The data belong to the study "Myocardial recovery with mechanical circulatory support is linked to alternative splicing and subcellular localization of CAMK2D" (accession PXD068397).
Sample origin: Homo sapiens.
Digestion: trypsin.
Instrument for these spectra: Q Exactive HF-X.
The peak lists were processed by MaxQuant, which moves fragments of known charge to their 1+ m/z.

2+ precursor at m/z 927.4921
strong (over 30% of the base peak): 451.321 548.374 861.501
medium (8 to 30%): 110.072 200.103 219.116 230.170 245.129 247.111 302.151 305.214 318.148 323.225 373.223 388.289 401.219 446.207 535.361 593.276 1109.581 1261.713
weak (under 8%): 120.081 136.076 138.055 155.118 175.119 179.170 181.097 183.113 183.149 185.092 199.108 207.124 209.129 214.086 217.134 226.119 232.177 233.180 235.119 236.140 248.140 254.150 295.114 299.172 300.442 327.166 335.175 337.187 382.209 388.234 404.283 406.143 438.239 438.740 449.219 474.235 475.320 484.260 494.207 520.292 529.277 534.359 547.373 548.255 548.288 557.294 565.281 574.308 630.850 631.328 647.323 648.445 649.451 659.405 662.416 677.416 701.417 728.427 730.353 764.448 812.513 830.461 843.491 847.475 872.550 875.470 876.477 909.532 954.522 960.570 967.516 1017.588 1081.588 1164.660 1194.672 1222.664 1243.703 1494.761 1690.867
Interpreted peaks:
| m/z | ion |
|---|---|
| 451.32 | y1+ +K(tmtpro) |
| 548.37 | y2+ +P |
| 677.42 | y3+ +E |
| 764.45 | y4+ +S |
| 861.50 | y5+ +P |
| 960.57 | y6+ +V |
| 1017.59 | y7+ +G |
| 1164.66 | y8+ +F |
| 1261.71 | y9+ +P |
| 247.11 | b2+ +M(ox)V |
| 318.15 | b3+ +A |
| 446.21 | b4+ +Q |
| 593.28 | b5+ +F |
| 659.41 | y3-H2O+ |
| 843.49 | y5-H2O+ |
| 1243.70 | y9-H2O+ |
| 183.11 | b2-CH4SO+ |
| 254.15 | b3-CH4SO+ |
| 382.21 | b4-CH4SO+ |
| 529.28 | b5-CH4SO+ |
| 219.12 | a2+ |
| 565.28 | a5+ |
| 185.09 | PS internal |
| 200.10 | AQ internal |
| 217.13 | FP-CO internal |
| 245.13 | FP internal |
| 299.17 | VAQ internal |
| 302.15 | PFG internal |
| 401.22 | PFGV internal |
| 449.22 | FPFG internal |
| 120.08 | imm. F |
| 305.21 | cleaved tag |
Interpretation: M(ox)VAQFPFGVPSEPK(tmtpro)
Posterior probability: 0.99
Competing matches: nothing close
Calculated monoisotopic mass: 1852.9718 Da; From protein: Titin (TTN, Q8WZ42); Species: Homo sapiens